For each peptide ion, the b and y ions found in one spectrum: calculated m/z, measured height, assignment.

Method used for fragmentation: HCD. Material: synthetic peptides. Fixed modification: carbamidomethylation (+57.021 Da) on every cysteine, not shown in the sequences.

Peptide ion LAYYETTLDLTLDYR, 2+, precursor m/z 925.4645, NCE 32
BEGIN PEAKS
1. 338.182 | 100 (y2)
2. 1210.631 | 90 (y10)
3. 1339.674 | 70 (y11)
4. 895.452 | 66 (y7)
5. 1109.584 | 57 (y9)
6. 1502.737 | 53 (y12)
7. 780.425 | 44 (y6)
8. 1008.536 | 41 (y8)
9. 348.192 | 35 (b3)
10. 175.119 | 26 (y1)
11. 185.128 | 22 (b2)
12. 667.341 | 17 (y5)
13. 453.209 | 11 (y3)
14. 566.293 | 10 (y4)
END PEAKS

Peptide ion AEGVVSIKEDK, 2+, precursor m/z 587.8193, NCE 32
BEGIN PEAKS
1. 818.462 | 100 (y7)
2. 258.108 | 83 (b3)
3. 719.393 | 80 (y6)
4. 201.087 | 71 (b2)
5. 974.552 | 52 (y9)
6. 519.277 | 34 (y4)
7. 357.177 | 32 (b4)
8. 487.779 | 31 (y9++)
9. 262.140 | 22 (y2)
10. 409.735 | 17 (y7++)
11. 632.361 | 17 (y5)
12. 391.182 | 16 (y3)
13. 147.113 | 11 (y1)
14. 552.301 | 11 (y10++)
15. 917.530 | 8 (y8)
16. 459.269 | 6 (y8++)
17. 360.200 | 4 (y6++)
18. 913.499 | 4 (b9)
19. 1028.526 | 3 (b10)
20. 456.245 | 2 (b5)
21. 1103.594 | 2 (y10)
END PEAKS

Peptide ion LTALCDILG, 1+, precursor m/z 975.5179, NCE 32
BEGIN PEAKS
1. 674.318 | 100 (b6)
2. 286.176 | 52 (b3)
3. 399.260 | 48 (b4)
4. 787.402 | 31 (b7)
5. 215.139 | 13 (b2)
6. 559.291 | 10 (b5)
7. 577.265 | 3 (y5)
8. 900.486 | 3 (b8)
9. 189.123 | 2 (y2)
10. 302.207 | 2 (y3)
END PEAKS

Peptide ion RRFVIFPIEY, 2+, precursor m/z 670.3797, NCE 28
BEGIN PEAKS
1. 579.843 | 100 (b9++)
2. 182.081 | 28 (y1)
3. 515.321 | 24 (b8++)
4. 521.261 | 21 (y4)
5. 819.499 | 16 (b6)
6. 458.779 | 14 (b7++)
7. 410.253 | 9 (b6++)
8. 668.329 | 9 (y5)
9. 672.430 | 8 (b5)
10. 1029.636 | 8 (b8)
11. 311.124 | 6 (y2)
12. 313.210 | 5 (b2)
END PEAKS

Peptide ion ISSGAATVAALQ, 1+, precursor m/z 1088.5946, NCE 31
BEGIN PEAKS
1. 487.251 | 100 (b6)
2. 829.441 | 83 (b10)
3. 687.367 | 65 (b8)
4. 758.404 | 59 (b9)
5. 416.214 | 50 (b5)
6. 331.198 | 48 (y3)
7. 147.076 | 44 (y1)
8. 260.160 | 43 (y2)
9. 588.299 | 43 (b7)
10. 201.123 | 35 (b2)
END PEAKS

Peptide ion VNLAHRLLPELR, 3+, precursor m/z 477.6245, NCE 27
BEGIN PEAKS
1. 666.399 | 100 (y11++)
2. 609.378 | 91 (y10++)
3. 552.835 | 61 (y9++)
4. 514.298 | 32 (y4)
5. 214.119 | 28 (b2)
6. 517.317 | 24 (y8++)
7. 288.203 | 21 (y2)
8. 459.288 | 13 (b8++)
9. 402.746 | 10 (b7++)
10. 327.203 | 6 (b3)
11. 448.787 | 6 (y7++)
12. 257.653 | 5 (y4++)
13. 346.204 | 4 (b6++)
14. 572.335 | 4 (b10++)
15. 175.119 | 3 (y1)
16. 627.382 | 3 (y5)
17. 740.466 | 3 (y6)
18. 917.568 | 3 (b8)
19. 804.484 | 1 (b7)
END PEAKS

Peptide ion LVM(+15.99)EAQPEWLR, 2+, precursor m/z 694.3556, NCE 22
BEGIN PEAKS
1. 700.378 | 100 (y5)
2. 588.279 | 80 (y9++)
3. 828.436 | 38 (y6)
4. 688.333 | 35 (b6)
5. 1028.516 | 26 (y8)
6. 560.275 | 24 (b5)
7. 1175.551 | 22 (y9)
8. 360.195 | 20 (b3)
9. 899.473 | 20 (y7)
10. 213.160 | 14 (b2)
11. 489.238 | 12 (b4)
12. 637.814 | 12 (y10++)
13. 288.203 | 8 (y2)
14. 175.119 | 7 (y1)
15. 474.282 | 7 (y3)
16. 1100.508 | 4 (b9)
17. 1213.592 | 3 (b10)
18. 603.325 | 1 (y4)
19. 914.429 | 1 (b8)
END PEAKS

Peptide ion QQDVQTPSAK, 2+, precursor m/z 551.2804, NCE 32
BEGIN PEAKS
1. 402.235 | 100 (y4)
2. 845.436 | 61 (y8)
3. 631.341 | 59 (y6)
4. 503.282 | 58 (y5)
5. 147.113 | 45 (y1)
6. 218.150 | 28 (y2)
7. 730.409 | 20 (y7)
8. 257.124 | 12 (b2)
9. 305.182 | 12 (y3)
10. 955.448 | 11 (b9)
11. 973.495 | 9 (y9)
12. 471.220 | 4 (b4)
END PEAKS